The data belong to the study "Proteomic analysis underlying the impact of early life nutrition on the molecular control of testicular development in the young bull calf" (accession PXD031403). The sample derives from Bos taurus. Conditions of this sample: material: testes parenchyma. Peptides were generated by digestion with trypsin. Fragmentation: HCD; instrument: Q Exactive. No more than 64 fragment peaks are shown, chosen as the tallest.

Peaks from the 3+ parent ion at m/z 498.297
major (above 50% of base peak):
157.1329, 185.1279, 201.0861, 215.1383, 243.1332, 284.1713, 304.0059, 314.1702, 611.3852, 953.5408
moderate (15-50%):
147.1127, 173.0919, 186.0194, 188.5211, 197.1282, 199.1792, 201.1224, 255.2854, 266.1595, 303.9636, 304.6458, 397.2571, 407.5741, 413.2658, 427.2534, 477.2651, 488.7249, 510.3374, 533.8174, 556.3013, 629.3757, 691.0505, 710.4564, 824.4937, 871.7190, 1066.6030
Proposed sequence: IAELLENVTLIHK
Estimated confidence: 99%
Also possible: n/a
Bonds covered: 11 of 12 | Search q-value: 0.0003 | Protein match: Ubiquitin carboxyl-terminal hydrolase 10 (USP10, A5PJS6) | Position in protein: 398-410 | Organism: Bos taurus | Order taken from the database: I1-A2
Labelled peaks: [(147.1127, "y1"), (284.1713, "y2"), (397.2571, "y3"), (510.3374, "y4"), (611.3852, "y5"), (710.4564, "y6"), (824.4937, "y7"), (953.5408, "y8"), (533.8174, "y9 2+"), (185.1279, "b2"), (314.1702, "b3"), (427.2534, "b4"), (266.1595, "y2-H2O"), (157.1329, "a2"), (173.0919, "internal AE-CO"), (197.1282, "internal TL-H2O"), (201.0861, "internal AE"), (201.1224, "internal VT"), (215.1383, "internal TL"), (243.1332, "internal EL")]